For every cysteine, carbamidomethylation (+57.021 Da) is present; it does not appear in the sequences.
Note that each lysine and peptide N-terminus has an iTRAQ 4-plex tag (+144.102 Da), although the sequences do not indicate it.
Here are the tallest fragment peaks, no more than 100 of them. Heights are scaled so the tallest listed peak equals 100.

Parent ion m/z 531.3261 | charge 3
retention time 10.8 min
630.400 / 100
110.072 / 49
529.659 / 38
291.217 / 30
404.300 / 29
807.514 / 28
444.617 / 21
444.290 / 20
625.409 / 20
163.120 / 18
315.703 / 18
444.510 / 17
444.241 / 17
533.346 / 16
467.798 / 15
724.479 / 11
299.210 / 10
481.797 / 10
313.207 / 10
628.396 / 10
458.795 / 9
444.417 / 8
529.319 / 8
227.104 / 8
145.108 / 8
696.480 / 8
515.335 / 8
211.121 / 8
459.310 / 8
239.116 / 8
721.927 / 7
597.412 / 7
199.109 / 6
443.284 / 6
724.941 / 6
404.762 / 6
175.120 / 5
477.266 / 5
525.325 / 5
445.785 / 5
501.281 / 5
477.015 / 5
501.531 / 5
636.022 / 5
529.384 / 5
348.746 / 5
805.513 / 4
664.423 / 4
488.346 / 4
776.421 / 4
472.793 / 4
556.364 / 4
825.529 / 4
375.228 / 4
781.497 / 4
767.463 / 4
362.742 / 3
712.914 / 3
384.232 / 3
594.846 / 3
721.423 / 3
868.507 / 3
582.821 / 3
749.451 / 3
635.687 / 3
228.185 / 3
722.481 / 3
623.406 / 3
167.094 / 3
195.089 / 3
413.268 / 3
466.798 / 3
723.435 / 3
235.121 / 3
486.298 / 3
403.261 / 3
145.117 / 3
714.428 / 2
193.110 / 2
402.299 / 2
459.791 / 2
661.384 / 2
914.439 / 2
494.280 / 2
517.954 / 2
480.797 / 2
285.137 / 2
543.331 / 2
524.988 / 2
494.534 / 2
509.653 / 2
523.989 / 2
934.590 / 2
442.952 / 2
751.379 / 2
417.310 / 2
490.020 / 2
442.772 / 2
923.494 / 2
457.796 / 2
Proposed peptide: KAHVTHPELK (almost certain, 99%)
Mods: only the fixed ones
Formula: C64[13C]9H122N19[15N]3O17
Mass error: -0.4 ppm
Matched intensity: 52%
Protein: Ribosome biogenesis protein NSA2 homolog (NSA2, O95478)
Residues: 180-189
Taxon: Homo sapiens
Assignments: imm(H) = 110.072, int PE-CO = 199.109, int TH-CO = 211.121, int PE = 227.104, int HP = 235.121, int TH = 239.116, y(1) = 291.217, b(3) 2+ = 313.207, y(4) 2+ = 315.703, b(4) 2+ = 362.742, y(5)-H2O 2+ = 375.228, y(5) 2+ = 384.232, y(2) = 404.300, b(5) 2+ = 413.268, b(1) = 417.310, b(6)-H2O 2+ = 472.793, b(6) 2+ = 481.797, b(2) = 488.346, y(3)-H2O = 515.335, precursor-H2O 3+ = 525.325, y(3) = 533.346, b(8) 2+ = 594.846, a(3) = 597.412, b(3) = 625.409, y(4) = 630.400, a(4) = 696.480, b(4) = 724.479, y(5)-H2O = 749.451, y(5) = 767.463, b(5)-H2O = 807.514, b(5) = 825.529, y(6) = 868.507

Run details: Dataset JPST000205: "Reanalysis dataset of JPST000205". The sample was taken from Homo sapiens. Recorded for this sample: strain: HCT116; material: cells; health: colorectal cancer; itraq mix: metastatic clone (116, 117) vs non-metastatic parent clone (114, 115). The sample was digested using trypsin. Acquired on LTQ Orbitrap Velos.